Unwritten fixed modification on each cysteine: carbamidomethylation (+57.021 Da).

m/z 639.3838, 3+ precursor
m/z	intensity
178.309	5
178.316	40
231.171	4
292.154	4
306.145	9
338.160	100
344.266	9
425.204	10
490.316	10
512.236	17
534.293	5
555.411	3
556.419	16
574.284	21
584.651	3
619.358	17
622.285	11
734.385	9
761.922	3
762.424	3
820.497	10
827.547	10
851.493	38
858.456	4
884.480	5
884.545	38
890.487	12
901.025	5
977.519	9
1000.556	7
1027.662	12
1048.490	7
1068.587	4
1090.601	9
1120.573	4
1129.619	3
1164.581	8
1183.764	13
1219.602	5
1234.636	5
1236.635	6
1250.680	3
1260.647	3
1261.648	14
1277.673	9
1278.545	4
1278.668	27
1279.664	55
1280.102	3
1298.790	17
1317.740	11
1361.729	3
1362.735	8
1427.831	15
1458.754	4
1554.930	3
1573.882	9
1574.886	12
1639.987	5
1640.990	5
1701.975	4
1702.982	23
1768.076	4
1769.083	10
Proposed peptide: VVKVIDRLSRDELVKF
Chance of being right: 99%
Formula: C87H150N24O24
Theoretical neutral mass: 1915.1255 Da
Mass error: +2.1 ppm
Intensity explained: 43%
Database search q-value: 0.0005
Source protein: Collagen alpha-1(VI) chain (COL6A1, P12109)
Residues: 638-653
Species: Homo sapiens
Order not shown by the fragments: V4-I5, D6-R7, L13-V14
Fragment assignments: c3+ at 344.266, z4+ at 490.316, c5-H+ at 555.411, c5+ at 556.419, z5+ at 619.358, z6+ at 734.385, c14++ at 820.497, c7+ at 827.547, z14++ at 851.493, c15++ at 884.545, z7+ at 890.487, z15++ at 901.025, z8+ at 977.519, c9+ at 1027.662, z9+ at 1090.601, c10+ at 1183.764, c11+ at 1298.790, z11+ at 1361.729, z11+H+ at 1362.735, c12+ at 1427.831, z13+ at 1573.882, z13+H+ at 1574.886, c14+ at 1639.987, c14+ 13C at 1640.990, z14+ at 1701.975, z14+H+ at 1702.982, c15+ at 1768.076

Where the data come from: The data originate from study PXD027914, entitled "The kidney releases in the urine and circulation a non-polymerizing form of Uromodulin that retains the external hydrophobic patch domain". The sample was sourced from Homo sapiens. Recorded for this sample: method: Orbitrap Fusion Lumos, chymotrypsin digest, EThcD. Cleaved with chymotrypsin. Fragmentation was done with EThcD.